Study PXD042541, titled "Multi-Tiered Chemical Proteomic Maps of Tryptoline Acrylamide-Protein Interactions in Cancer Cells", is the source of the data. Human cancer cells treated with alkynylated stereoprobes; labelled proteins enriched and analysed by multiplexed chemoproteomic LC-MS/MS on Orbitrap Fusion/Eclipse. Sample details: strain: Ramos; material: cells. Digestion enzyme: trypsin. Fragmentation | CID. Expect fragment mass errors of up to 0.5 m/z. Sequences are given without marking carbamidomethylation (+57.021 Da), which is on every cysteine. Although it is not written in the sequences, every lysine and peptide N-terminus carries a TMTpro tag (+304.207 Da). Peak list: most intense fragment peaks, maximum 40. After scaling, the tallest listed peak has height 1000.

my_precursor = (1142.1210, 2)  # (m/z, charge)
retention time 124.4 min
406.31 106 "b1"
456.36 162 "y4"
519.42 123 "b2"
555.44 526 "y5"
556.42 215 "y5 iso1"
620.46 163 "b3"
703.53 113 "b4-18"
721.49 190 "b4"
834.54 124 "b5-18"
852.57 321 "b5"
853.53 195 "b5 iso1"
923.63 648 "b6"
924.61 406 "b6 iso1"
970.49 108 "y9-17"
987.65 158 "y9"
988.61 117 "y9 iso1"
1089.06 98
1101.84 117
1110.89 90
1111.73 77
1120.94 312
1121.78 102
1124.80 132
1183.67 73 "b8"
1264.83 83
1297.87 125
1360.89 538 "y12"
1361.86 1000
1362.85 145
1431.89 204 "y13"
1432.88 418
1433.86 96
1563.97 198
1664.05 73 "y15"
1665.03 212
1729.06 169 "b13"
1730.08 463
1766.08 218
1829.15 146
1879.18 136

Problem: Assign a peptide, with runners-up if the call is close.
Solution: TLTTMAPYLSTEDVPLAR (prob. 0.99)

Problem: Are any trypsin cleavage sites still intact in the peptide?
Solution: No missed cleavages.

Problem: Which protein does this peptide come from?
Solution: Importin-4 (IPO4, Q8TEX9), residues 183 to 200.